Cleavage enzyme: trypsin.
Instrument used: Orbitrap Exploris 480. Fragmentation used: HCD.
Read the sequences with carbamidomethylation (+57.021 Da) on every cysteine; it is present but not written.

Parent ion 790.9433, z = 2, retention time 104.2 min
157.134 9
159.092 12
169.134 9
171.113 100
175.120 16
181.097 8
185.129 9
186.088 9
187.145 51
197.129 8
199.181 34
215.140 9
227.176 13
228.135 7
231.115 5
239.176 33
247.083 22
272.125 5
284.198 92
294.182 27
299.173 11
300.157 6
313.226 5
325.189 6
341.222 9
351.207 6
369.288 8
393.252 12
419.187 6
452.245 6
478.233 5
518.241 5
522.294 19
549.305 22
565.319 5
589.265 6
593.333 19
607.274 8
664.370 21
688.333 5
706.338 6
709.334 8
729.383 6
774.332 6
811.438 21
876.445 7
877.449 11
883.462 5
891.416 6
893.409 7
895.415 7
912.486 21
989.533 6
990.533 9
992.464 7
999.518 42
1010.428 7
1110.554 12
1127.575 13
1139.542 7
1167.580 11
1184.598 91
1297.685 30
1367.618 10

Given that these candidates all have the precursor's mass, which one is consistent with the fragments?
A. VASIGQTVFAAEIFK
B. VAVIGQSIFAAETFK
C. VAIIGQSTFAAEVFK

Answer: C, VAIIGQSTFAAEVFK.

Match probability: 90%
Peak annotations:
294.18  y2 +FK
393.25  y3 +V
522.29  y4 +E
593.33  y5 +A
664.37  y6 +A
811.44  y7 +F
912.49  y8 +T
999.52  y9 +S
1127.58  y10 +Q
1184.60  y11 +G
1297.69  y12 +I
171.11  b2 +VA
284.20  b3 +I
1110.55  y10-NH3
1167.58  y11-NH3
157.13  int(AI-CO)
185.13  int(AI)
186.09  int(GQ)
199.18  int(II-CO)
227.18  int(II)
272.13  int(AAE)
299.17  int(IGQ)
300.16  int(AEV)